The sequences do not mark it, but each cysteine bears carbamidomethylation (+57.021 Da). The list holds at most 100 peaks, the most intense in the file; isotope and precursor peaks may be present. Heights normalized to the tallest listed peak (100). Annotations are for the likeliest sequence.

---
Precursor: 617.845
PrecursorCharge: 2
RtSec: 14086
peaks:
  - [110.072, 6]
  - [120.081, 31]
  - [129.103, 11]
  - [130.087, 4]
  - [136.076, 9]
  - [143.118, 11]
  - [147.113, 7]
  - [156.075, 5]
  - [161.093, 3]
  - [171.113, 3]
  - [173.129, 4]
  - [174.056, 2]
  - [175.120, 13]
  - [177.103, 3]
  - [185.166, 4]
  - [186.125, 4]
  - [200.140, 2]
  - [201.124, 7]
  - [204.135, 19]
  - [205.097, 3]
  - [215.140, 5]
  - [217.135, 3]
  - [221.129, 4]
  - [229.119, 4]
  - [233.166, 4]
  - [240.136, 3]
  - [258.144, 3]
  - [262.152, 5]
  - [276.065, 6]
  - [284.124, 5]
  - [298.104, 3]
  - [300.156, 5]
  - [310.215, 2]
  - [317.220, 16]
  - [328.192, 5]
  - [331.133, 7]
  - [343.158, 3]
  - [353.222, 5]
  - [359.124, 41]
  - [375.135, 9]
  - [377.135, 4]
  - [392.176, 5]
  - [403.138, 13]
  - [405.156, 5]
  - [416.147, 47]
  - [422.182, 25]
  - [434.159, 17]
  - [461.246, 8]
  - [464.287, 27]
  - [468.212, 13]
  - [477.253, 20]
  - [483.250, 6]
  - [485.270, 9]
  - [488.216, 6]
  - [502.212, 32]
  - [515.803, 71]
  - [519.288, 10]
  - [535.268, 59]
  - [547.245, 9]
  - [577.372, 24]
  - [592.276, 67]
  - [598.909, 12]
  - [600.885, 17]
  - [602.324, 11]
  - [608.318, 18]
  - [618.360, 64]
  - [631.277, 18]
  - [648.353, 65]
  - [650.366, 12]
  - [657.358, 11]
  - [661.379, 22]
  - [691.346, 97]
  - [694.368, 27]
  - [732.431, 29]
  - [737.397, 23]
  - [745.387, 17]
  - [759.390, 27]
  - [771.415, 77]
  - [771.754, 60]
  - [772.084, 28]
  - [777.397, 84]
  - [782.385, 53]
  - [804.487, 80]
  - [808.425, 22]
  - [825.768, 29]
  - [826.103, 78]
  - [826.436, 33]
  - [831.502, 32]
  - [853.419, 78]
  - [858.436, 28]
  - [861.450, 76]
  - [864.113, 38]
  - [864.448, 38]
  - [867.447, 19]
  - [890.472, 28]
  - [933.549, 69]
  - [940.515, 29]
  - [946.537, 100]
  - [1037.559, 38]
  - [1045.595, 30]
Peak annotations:
147.113 y1
204.135 y2
317.220 y3
464.287 y4
577.372 y5
933.549 y8
515.803 y9²⁺
205.097 b2
771.415 b7
129.103 y1-H2O
130.087 y1-NH3
186.125 y2-H2O
177.103 a2
120.081 F immonium
Candidates:
* FGPENLLFLGK (firm)
Formula: C60H91N13O15
Theoretical neutral mass: 1233.6758 Da
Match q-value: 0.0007
Order taken from the database: F1-G2, E4-L6

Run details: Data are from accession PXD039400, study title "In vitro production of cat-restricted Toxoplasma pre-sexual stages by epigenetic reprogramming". Organisms in this study: Homo sapiens and Toxoplasma gondii RH. The sample: strain: RH AP2XII-1 mAID / AP2XI-2 mAID; material: infected human foreskin fibroblast cells; genotype: AP2XII-1 and AP2XI-2 conditional double knockdown (auxin-inducible degron); treatment: indole-3-acetic acid (AP2 depletion); time: 48 h; medium: DMEM with 10% fetal bovine serum. The peptides result from digestion with trypsin. The mass spectrometer used for acquisition was Q Exactive HF.